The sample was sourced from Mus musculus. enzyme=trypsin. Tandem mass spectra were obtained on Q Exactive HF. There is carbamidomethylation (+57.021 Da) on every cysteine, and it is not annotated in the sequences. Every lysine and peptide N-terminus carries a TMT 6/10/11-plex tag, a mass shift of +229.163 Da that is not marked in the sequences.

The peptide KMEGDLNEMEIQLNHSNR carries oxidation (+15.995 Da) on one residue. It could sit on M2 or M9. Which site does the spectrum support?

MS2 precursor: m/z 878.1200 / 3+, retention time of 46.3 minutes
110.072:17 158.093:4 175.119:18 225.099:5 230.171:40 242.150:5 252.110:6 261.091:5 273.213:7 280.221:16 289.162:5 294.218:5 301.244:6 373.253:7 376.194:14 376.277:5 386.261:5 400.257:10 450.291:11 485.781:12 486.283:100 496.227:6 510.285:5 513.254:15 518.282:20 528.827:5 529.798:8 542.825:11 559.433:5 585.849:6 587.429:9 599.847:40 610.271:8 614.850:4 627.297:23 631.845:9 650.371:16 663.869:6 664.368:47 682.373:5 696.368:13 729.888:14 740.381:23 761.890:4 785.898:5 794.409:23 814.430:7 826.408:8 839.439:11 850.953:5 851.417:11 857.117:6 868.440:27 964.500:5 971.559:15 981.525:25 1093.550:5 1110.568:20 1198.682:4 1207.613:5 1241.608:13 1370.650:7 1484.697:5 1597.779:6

There is a fit between b5 2+ at 518.282, b8 2+ at 696.368 and y10 at 1241.608 and M2, and none between b5 2+ at 518.282, b8 2+ at 696.368 and y10 at 1241.608 and M9. M2 carries the modification: KM[Oxidation]EGDLNEMEIQLNHSNR.

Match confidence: 99%
Identified fragments: y1 at 175.119; y2 at 289.162; y3 at 376.194; y4 at 513.254; y5 at 627.297; y6 at 740.381; y7 at 868.440; y8 at 981.525; y9 at 1110.568; y10 at 1241.608; y11 at 1370.650; y12 at 1484.697; y13 at 1597.779; b1 at 587.429; b1 2+ at 294.218; b5 2+ at 518.282; b7 2+ at 631.845; b8 2+ at 696.368; b9 2+ at 761.890; b10 2+ at 826.408; y1-NH3 at 158.093; y4-NH3 at 496.227; y5-NH3 at 610.271; y7-NH3 at 851.417; y8-NH3 at 964.500; y9-NH3 at 1093.550; b5-CH4SO at 971.559; b7-CH4SO at 1198.682; a1 at 559.433; internal HS at 225.099; internal IQ at 242.150; internal NH at 252.110; internal EM at 261.091; imm. H at 110.072; intact tag at 230.171